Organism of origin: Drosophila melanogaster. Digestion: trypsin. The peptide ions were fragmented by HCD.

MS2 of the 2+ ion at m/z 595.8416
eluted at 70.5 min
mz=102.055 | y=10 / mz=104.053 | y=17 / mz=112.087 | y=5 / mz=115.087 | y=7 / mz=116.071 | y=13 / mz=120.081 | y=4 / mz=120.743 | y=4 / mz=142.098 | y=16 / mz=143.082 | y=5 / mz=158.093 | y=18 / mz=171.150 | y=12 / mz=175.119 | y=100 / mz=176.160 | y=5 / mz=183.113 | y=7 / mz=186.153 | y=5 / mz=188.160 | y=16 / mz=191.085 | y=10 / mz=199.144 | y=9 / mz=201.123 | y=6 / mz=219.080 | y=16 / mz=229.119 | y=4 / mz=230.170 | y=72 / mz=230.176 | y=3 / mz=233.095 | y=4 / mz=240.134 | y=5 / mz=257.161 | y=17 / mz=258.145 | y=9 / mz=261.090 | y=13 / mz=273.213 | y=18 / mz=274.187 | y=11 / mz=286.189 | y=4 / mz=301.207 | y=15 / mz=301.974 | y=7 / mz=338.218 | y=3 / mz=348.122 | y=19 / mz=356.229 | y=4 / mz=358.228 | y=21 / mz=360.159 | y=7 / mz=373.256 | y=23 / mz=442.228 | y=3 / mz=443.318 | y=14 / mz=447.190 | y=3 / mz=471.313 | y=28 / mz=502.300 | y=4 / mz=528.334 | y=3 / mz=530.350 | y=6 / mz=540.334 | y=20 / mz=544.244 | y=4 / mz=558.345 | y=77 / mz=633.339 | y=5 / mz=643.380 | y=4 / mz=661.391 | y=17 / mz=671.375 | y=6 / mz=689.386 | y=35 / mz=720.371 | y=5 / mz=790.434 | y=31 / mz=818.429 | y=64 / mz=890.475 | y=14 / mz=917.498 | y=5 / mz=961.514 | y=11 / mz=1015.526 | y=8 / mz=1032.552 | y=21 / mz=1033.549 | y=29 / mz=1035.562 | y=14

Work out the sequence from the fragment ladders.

Given a precursor m/z of 595.8416 and a charge of 2+, the neutral mass equals 1189.669 Da.

Beginning at water plus a proton (19.018), read the y ions from the C-terminus:
y1 175.119: +156.101 = R
y2 274.187: +99.068 = V
y3 373.256: +99.069 = V
y4 502.300: +129.044 = possibly E
y5 633.339: +131.039 = M
y6 720.371: +87.032 = S
y8 890.475: +170.104 = a gap that could be A + V, or G + L/I
Last y ion to MH+: 300.20 = A with the terminal +229.16

b series from the N-terminal end, starting value H+ (1.007):
b1 301.207: +300.200 = A with the terminal +229.16
b2 358.228: +57.021 = G
b3 471.313: +113.085 = L/I
b4 558.345: +87.032 = S
b5 689.386: +131.041 = M
b6 818.429: +129.043 = possibly E
b7 917.498: +99.069 = V
The gap from the last b ion to the whole peptide (MH+, less water) is 255.17, which corresponds to a gap that could be R + V

Result: [TMT6plex]-AGLSM<gap 129.043>VVR, incomplete where a mass is shown. Leu and Ile weigh the same, so both are written L.

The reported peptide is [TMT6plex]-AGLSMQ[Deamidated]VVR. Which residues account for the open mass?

The gap of 129.043 is Q[Deamidated], calculated 129.043.
Peptide mass: 1189.669 Da (calculated).

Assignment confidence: 0.99
Peak annotations: y1 (175.12) | y2 (274.19) | y3 (373.26) | y4 (502.30) | y5 (633.34) | y6 (720.37) | y8 (890.48) | b1 (301.21) | b2 (358.23) | b3 (471.31) | b4 (558.35) | b5 (689.39) | b6 (818.43) | b7 (917.50) | y1-NH3 (158.09) | y2-NH3 (257.16) | y3-NH3 (356.23) | b4-H2O (540.33) | b5-H2O (671.38) | a1 (273.21) | a3 (443.32) | a4 (530.35) | a5 (661.39) | a6 (790.43) | int. VV-CO (171.15) | int. LS-H2O (183.11) | int. SM-CO (191.09) | int. VV (199.14) | int. LS (201.12) | int. SM (219.08) | int. Q[Deamidated]V (229.12) | int. MQ[Deamidated]-CO (233.10) | int. GLS-H2O (240.13) | int. GLS (258.15) | int. MQ[Deamidated] (261.09) | int. SMQ[Deamidated] (348.12) | int. MQ[Deamidated]V (360.16) | int. SMQ[Deamidated]V (447.19) | imm M (104.05) | imm R-NH3 (112.09) | whole tag (230.17)